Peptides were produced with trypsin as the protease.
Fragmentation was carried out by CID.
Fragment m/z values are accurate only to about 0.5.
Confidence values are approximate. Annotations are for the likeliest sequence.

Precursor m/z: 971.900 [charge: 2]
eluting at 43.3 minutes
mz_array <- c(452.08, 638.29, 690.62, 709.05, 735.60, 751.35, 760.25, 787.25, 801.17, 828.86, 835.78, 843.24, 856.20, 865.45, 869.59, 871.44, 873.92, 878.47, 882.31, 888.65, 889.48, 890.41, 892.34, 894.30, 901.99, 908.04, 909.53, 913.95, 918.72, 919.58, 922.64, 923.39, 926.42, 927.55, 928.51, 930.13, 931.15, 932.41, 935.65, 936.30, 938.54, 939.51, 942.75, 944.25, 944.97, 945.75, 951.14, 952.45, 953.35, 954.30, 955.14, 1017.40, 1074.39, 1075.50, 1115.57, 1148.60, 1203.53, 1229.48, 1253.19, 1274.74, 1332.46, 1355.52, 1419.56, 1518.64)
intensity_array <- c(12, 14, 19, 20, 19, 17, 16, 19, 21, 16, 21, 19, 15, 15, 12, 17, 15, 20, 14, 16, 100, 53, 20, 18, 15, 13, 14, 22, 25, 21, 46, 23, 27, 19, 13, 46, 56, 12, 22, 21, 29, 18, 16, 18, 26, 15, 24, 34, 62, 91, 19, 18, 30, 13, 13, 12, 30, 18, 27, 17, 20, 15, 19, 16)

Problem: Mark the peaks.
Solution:
| m/z | ion |
|---|---|
| 452.08 | y3 +NYR |
| 638.29 | y5 +AD |
| 801.17 | y6 +Y |
| 930.13 | y7 +E |
| 1017.40 | y8 +S |
| 1074.39 | y9 +G |
| 1203.53 | y10 +E |
| 1332.46 | y11 +E |
| 1419.56 | y12 +S |
| 1518.64 | y13 +V |
| 926.42 | b9 |
| 927.55 | b9 13C |
| 1075.50 | y9 13C |

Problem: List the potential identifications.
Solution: SSSYVSEEGSEYADNYR - 99%